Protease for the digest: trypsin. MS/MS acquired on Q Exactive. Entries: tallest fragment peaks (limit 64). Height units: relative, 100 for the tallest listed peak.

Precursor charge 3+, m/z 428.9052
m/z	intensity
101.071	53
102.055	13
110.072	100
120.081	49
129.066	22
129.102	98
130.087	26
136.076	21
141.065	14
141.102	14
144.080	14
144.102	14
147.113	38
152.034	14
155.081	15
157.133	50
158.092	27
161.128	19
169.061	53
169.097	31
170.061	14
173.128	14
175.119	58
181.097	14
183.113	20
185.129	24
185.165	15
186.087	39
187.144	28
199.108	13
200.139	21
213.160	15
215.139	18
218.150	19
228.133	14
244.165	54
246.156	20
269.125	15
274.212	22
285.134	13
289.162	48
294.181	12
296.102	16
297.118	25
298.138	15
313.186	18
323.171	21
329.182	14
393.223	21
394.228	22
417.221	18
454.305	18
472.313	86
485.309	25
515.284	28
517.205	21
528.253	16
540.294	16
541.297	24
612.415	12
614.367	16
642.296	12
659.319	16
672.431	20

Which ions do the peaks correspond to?
- 175.119: y1 +R
- 289.162: y3 +GG
- 417.221: y4 +Q
- 659.319: y6 +NQ
- 185.129: b2 +AL
- 313.186: b3 +Q
- 158.092: y1-NH3
- 528.253: y5-NH3
- 642.296: y6-NH3
- 157.133: a2
- 101.071: imm(Q)

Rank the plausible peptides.
ALQVTLNQQGGR, very strong